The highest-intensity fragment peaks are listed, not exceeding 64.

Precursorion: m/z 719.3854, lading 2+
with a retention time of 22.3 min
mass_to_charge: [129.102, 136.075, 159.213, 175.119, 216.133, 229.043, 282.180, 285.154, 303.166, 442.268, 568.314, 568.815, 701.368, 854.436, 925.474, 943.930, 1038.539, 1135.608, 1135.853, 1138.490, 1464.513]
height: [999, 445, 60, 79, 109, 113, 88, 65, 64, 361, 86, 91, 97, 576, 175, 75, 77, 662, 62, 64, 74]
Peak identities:
442.268 → y(4)
854.436 → y(8)
925.474 → y(9) +A
1135.608 → y(11) +PL
568.314 → y(11)^2+
303.166 → b(3) +SSK
129.102 → y(1)-18
285.154 → b(3)-18
216.133 → int. SK
282.180 → int. PLA
568.815 → y(11)^2+ iso1
Sequence: SSKPLAPNSNPPTK [0.90]
Molecular formula: C62H104N18O21; Error: -4.2 ppm; Matched intensity: 74%; Bond coverage: 4 of 13; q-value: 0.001; Protein: Zinc finger E-box-binding homeobox 2 (ZEB2, O60315); Location: 711-724; Measured neutral mass: 1436.756 Da; Order not fixed by the main ion series: S1-K3, P4-L5, P7-N10, P11-K14

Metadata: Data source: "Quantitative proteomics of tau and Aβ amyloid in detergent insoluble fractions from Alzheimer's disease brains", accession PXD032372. Organism: Homo sapiens. Experimental condition: material: frontal cortex; clinical group: Alzheimer's disease. Protease: trypsin. Instrument = Orbitrap Eclipse; fragmentation = HCD.